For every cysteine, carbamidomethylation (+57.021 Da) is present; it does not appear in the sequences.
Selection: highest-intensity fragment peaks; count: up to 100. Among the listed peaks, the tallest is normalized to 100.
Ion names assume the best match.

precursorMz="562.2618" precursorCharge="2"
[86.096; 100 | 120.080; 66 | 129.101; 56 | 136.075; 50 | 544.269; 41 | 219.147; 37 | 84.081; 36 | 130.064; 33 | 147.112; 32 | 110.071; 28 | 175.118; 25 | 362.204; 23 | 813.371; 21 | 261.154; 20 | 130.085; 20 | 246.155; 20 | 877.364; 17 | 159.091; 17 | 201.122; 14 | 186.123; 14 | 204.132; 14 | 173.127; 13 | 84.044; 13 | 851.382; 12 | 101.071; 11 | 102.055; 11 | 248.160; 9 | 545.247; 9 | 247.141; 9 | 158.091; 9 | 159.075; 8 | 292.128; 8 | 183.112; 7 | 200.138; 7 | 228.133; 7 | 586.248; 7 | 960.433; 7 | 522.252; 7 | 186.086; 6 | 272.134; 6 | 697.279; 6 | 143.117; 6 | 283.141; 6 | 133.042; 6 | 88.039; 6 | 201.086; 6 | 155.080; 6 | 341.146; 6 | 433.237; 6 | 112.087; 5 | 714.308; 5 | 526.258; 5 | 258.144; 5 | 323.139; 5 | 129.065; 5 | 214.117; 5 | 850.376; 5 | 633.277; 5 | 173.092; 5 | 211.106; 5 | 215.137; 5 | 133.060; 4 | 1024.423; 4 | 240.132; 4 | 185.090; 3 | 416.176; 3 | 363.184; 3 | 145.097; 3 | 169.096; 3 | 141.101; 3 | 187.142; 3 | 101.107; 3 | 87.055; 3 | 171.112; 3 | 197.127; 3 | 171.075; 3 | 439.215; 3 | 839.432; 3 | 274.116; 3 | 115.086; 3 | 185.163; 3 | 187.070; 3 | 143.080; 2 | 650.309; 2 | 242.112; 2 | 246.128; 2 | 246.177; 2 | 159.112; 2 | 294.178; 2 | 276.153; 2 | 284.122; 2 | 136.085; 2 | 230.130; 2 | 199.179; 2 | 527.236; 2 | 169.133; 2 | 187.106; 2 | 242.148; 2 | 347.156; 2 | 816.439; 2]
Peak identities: 147.112 = y1+, 276.153 = y2+, 439.215 = y3+, 586.248 = y4+, 714.308 = y5+, 877.364 = y6+, 247.141 = b2+, 129.101 = y1-H2O+, 130.085 = y1-NH3+, 258.144 = y2-H2O+, 522.252 = y4-CH4SO+, 650.309 = y5-CH4SO+, 697.279 = y5-NH3+, 813.371 = y6-CH4SO+, 960.433 = y7-CH4SO+, 219.147 = a2+, 84.044 = E-H2O immonium, 84.081 = K-NH3 immonium, 101.071 = Q immonium, 101.107 = K immonium, 102.055 = E immonium, 120.080 = F immonium, 136.075 = Y immonium
Possible peptides:
1) VFYQM(ox)YEK (very strong, 99%)
Modified residues: oxidation on M5; Elemental formula: C53H74N10O15S; Precursor mass error: +3.1 ppm; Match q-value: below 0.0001; Species: Mus musculus; Precursor neutral mass: 1122.509 Da; Order not shown by the fragments: V1-F2

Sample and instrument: The sample comes from Mus musculus. Sample details: treatment: proximity labeling with Lamp1 bait. Protein cleavage by trypsin. Fragmentation by HCD; spectra measured on Q Exactive.